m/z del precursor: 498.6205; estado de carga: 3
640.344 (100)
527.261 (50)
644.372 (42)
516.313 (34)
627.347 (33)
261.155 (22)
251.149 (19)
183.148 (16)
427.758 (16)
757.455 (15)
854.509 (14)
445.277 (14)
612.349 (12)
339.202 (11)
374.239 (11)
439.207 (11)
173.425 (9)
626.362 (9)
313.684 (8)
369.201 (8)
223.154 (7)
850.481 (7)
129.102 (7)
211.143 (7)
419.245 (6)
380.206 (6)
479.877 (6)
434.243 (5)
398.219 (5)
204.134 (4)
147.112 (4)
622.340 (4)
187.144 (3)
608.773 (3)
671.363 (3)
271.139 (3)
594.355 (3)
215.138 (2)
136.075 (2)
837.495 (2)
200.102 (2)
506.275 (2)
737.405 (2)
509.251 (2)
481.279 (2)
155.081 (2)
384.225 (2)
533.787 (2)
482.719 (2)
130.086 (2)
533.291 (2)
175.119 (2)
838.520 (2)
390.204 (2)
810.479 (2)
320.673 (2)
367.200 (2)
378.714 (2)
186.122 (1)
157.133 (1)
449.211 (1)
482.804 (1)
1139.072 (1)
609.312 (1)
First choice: HLFEIPIQAAIGGK 99%
Mods: none; Elemental formula: C70H112N18O18; Theoretical neutral mass: 1492.8402 Da; Bonds covered: 12 of 13
Interpreted peaks: b5 (640.344), b4 (527.261), y7 (644.372), y6 (516.313), y7-NH3 (627.347), y3 (261.155), b2 (251.149), int. IP-CO (183.148), y9++ (427.758), y8 (757.455), y9 (854.509), y5 (445.277), a5 (612.349), int. PIQ (339.202), y4 (374.239), b6++ (369.201), a2 (223.154), b7 (850.481), y1-H2O (129.102), int. IP (211.143), y9-NH3++ (419.245), b3-H2O (380.206), b3 (398.219), y2 (204.134), y1 (147.112), b5-H2O (622.340), int. QAA (271.139), int. QA (200.102), b4-H2O (509.251), int. PIQAA (481.279), int. IQAA (384.225), y1-NH3 (130.086), int. LFE (390.204), b5++ (320.673), y2-H2O (186.122)

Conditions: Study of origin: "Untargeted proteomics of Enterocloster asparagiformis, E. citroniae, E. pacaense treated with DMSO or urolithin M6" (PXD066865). Experimental condition: material: cell lysate; treatment: vehicle (DMSO); time: 4 h. Proteolysis: trypsin. What were the spectra measured on? Orbitrap Fusion.